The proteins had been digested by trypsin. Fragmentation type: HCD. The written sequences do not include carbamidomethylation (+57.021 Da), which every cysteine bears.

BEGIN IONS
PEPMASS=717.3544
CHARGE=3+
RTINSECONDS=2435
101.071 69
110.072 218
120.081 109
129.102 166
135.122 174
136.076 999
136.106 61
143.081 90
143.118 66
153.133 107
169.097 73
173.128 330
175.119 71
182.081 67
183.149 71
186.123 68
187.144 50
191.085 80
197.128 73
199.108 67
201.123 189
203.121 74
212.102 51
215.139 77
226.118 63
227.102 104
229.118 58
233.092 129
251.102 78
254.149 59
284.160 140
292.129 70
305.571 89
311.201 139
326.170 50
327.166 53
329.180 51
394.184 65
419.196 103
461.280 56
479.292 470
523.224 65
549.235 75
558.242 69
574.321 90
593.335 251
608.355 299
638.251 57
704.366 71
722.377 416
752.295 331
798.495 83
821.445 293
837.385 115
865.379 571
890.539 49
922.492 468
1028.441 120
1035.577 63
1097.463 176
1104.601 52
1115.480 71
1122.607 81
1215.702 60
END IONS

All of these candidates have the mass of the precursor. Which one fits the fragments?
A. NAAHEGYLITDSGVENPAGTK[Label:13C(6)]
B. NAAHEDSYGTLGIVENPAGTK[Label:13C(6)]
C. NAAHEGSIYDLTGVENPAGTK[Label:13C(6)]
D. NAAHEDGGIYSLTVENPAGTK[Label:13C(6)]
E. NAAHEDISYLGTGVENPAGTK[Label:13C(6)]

It's D: NAAHEDGGIYSLTVENPAGTK[Label:13C(6)]. How many b and y ions match? 9 for A, 9 for B, 8 for C, 17 for D and 9 for E.

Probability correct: 0.99
Peak identities: {"Y immonium": 136.076, "b9": 865.379, "y5": 479.292, "y9": 922.492, "y7": 722.377, "b8": 752.295, "internal SL-28": 173.128, "y8": 821.445, "y6": 593.335, "H immonium": 110.072, "internal SL": 201.123, "b11-18": 1097.463, "y1-18": 135.122, "y3": 311.201, "internal YS-18": 233.092, "b10": 1028.441, "a9": 837.385, "y1": 153.133, "internal AA": 143.081, "y11": 1122.607, "internal YS": 251.102, "internal LT": 215.139, "b11-18^2": 549.235, "internal LT-18": 197.128, "internal PA": 169.097, "b11": 1115.480, "y7-18": 704.366, "b11^2": 558.242, "b4": 394.184, "b5": 523.224, "y10": 1035.577, "internal PAG": 226.118, "y1-17": 136.106, "internal VE": 229.118, "b6": 638.251, "y5-18": 461.280, "internal PAGT": 327.166, "y11-18": 1104.601, "internal NP": 212.102, "internal LT-28": 187.144}